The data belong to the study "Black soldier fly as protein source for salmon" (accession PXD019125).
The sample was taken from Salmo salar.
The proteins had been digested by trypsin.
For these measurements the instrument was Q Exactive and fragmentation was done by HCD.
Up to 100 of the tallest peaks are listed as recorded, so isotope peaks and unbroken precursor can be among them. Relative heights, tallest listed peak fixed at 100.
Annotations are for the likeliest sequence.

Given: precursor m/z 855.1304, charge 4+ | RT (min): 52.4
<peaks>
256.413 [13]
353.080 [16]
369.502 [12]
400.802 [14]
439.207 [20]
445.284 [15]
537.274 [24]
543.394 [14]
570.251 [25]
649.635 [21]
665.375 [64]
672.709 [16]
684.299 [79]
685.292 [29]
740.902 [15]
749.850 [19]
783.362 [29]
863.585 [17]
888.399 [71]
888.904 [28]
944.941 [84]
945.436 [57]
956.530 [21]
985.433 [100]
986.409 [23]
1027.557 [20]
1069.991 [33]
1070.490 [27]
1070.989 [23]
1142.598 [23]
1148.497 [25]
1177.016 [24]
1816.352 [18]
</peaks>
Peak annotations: 439.207 [b4] | 537.274 [y4] | 570.251 [b5] | 665.375 [y5] | 684.299 [b6] | 749.850 [y12-NH3++] | 783.362 [b7] | 888.399 [y14++] | 888.904 [y14++ isotope] | 944.941 [y15++] | 945.436 [y15++ isotope] | 956.530 [y7] | 985.433 [b9] | 1027.557 [y8] | 1069.991 [y17++] | 1070.490 [y17++ isotope] | 1070.989 [y17++ 2nd isotope] | 1142.598 [y9] | 1148.497 [b10]
Best candidate: HIMGMNVSDYMSYLMEEDEDAYKKQFSR, probability 99%
Mods: none
Formula: C147H221N37O49S4
Calculated mass: 3416.4822 Da
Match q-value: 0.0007
Precursor neutral mass: 3416.492 Da
Order not fixed by the main ion series: H1-G4, S8-D9, S12-Y13, M15-E19, Y22-K23, Q25-R28